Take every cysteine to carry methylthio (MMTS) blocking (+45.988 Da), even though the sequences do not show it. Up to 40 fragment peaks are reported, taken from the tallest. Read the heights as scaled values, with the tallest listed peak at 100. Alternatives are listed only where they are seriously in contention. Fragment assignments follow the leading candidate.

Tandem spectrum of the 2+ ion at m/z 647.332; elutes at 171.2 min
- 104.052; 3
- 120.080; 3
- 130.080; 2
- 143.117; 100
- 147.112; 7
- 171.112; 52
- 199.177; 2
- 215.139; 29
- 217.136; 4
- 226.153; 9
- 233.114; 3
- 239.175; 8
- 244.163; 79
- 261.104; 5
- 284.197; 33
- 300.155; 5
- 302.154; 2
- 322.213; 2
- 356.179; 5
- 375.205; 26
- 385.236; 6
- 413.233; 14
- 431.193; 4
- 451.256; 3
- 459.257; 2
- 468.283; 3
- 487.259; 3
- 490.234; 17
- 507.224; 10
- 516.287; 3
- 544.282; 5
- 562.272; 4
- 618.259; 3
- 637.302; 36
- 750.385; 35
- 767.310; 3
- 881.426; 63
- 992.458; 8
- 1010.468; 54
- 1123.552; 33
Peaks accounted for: y1 +K = 147.112, y2 +P = 244.163, y3 +M = 375.205, y4 +D = 490.234, y5 +F = 637.302, y6 +L = 750.385, y7 +M = 881.426, y8 +E = 1010.468, y9 +L = 1123.552, y9++ = 562.272, b2 +GI = 171.112, b3 +L = 284.197, b4 +E = 413.233, b5 +M = 544.282, y2-H2O = 226.153, y8-H2O = 992.458, a2 = 143.117, a5 = 516.287, int(ILEM) = 487.259, int(MLFD) = 507.224, Imm-M = 104.052, Imm-F = 120.080
Top candidate: GILEMLFDMPK (more likely than not); GLLEMLFDMPK (less likely)
I/L variants: identical fragment masses.
Observed mass: 1292.649 Da

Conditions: This sample is of Heligmosomoides polygyrus bakeri origin. Recorded for this sample: material: excretory-secretory products; time: L4 stage (6 days post infection). Proteolytic enzyme: trypsin. The mass spectrometer used for acquisition was LTQ Orbitrap Elite.